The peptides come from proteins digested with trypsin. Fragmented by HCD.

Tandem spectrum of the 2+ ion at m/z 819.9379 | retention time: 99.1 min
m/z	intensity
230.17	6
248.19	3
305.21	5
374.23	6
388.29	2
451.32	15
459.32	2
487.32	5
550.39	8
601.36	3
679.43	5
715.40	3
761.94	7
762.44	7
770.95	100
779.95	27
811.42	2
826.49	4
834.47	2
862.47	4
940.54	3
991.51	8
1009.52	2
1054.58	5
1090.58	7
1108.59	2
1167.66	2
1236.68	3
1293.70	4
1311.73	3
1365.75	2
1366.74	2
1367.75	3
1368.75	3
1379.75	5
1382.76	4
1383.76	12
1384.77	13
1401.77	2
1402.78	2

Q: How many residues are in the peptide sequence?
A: 8 residues long.

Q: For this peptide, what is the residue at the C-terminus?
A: K (lysine).

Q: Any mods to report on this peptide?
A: Yes. What should be reported: a TMTpro tag on the N-terminus, phosphorylation on S1 and a TMTpro tag on K8.

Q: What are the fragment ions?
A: 451.32 -> y1 | 550.39 -> y2 | 679.43 -> y3 | 826.49 -> y4 | 940.54 -> y5 | 1054.58 -> y6 | 1167.66 -> y7 | 487.32 -> b2-H3PO4 | 601.36 -> b3-H3PO4 | 715.40 -> b4-H3PO4 | 862.47 -> b5-H3PO4 | 991.51 -> b6-H3PO4 | 1090.58 -> b7-H3PO4 | 770.95 -> parent-H3PO4 2+ | 811.42 -> parent-NH3 2+ | 305.21 -> tag ion

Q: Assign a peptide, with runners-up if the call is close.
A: (+304.21)-S(+79.97)INNFEVK(+304.21) (confidence 0.99)

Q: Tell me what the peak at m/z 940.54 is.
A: At m/z 940.54 the ion is y5, which denotes the last 5 residues (NFEVK), charge 1+.

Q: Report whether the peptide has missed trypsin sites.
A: Missed cleavages: none.

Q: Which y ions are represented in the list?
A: y1, y2, y3, y4, y5, y6 and y7.

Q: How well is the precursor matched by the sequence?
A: The expected m/z is 819.9410, making the error -3.8 ppm.